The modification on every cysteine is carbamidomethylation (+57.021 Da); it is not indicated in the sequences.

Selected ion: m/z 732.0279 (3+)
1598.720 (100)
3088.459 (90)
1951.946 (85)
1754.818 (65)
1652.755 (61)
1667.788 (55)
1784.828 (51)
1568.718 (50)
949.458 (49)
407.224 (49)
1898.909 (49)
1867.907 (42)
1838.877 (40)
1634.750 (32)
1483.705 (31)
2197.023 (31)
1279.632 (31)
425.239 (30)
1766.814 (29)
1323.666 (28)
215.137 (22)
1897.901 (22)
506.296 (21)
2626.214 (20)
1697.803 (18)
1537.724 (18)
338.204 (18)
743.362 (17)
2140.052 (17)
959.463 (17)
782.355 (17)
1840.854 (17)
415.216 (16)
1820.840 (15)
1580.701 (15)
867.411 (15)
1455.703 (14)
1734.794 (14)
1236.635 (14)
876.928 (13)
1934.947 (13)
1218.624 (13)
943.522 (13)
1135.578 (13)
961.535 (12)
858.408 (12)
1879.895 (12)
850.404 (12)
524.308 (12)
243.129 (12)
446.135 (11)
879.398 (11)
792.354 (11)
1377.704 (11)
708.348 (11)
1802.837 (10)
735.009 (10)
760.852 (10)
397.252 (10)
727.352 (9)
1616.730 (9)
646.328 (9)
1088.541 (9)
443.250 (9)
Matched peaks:
mz,ion
961.535,y7
1377.704,y11
1537.724,y12
1652.755,y13
1838.877,y15
1951.946,y16
443.250,b4
1616.730,b15
943.522,y7-H2O
760.852,y12-NH3++
1634.750,y13-H2O
1734.794,y14-NH3
867.411,y14-H2O++
1820.840,y15-H2O
338.204,b3-H2O
425.239,b4-H2O
524.308,b5-H2O
1598.720,b15-H2O
215.137,a2
Proposed sequence: EILSVDCSTNNPSQAK(+162.05)LR
Estimated confidence: outside chance, 35%
Observed mass: 2193.062 Da

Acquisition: Organism: Homo sapiens. Protease: trypsin. Run on timsTOF Pro. The peak lists were processed by MaxQuant, which moves fragments of known charge to their 1+ m/z.